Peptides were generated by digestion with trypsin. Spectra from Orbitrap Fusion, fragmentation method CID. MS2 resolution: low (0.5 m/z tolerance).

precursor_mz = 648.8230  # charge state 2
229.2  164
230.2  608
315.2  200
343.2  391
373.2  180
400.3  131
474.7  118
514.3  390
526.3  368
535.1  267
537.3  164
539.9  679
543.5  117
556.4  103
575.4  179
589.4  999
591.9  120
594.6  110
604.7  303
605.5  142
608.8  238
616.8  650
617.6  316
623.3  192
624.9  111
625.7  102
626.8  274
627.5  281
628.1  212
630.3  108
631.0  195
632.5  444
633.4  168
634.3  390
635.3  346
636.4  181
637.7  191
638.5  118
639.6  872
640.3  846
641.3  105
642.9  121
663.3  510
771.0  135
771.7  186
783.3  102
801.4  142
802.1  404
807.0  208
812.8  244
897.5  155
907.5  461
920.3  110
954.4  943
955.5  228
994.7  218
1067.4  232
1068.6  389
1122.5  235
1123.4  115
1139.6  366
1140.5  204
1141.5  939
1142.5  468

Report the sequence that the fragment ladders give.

Converting the precursor at m/z 648.8230 (2+) to neutral mass gives 1295.631 Da.

y ladder as read from the C-terminus, with water plus a proton (19.018) as the base:
y? 537.3: +518.3 = a gap, left open
y? 634.3: +97.0 = P
y? 783.3: +149.0 = C(+45.99)
y? 897.5: +114.2 = N
y? 954.4: +56.9 = G
Going from the last y ion to the whole peptide (MH+): 342.2 = L/I with the terminal +229.16

b series from the N-terminal end, starting value H+ (1.007):
b1 343.2: +342.2 = L/I with the terminal +229.16
b2 400.3: +57.1 = G
b3 514.3: +114.0 = N
b4 663.3: +149.0 = C(+45.99)
b6 907.5: +244.2 = a gap, perhaps D + E, or F + P, or L/I + M, or M(+15.99) + P
b8 1122.5: +215.0 = a gap, perhaps N + T, or Q + S
Last b ion to whole peptide (MH+, less water): 156.1 = R

b 907.5 plus y 537.3 differs from the neutral mass plus two protons by 147.2 = F

Partial sequence: (+229.16)-LGNC(+45.99)PF<gap 215.0>R. Any L could be I.

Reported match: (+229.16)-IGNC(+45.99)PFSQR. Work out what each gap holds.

SQ accounts for the 215.0 gap (calc. 215.091).
Total: 1295.632 Da calculated, 1295.631 Da from the precursor.

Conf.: confident, 99%
Annotation:
| m/z | ion |
|---|---|
| 315.2 | a1 |
| 343.2 | b1 |
| 400.3 | b2 |
| 514.3 | b3 |
| 537.3 | y4 |
| 634.3 | y5 |
| 639.6 | precursor-H2O++ |
| 663.3 | b4 |
| 783.3 | y6 |
| 897.5 | y7 |
| 907.5 | b6 |
| 954.4 | y8 |
| 955.5 | y8 M+1 |
| 1122.5 | b8 |
| 1123.4 | b8 M+1 |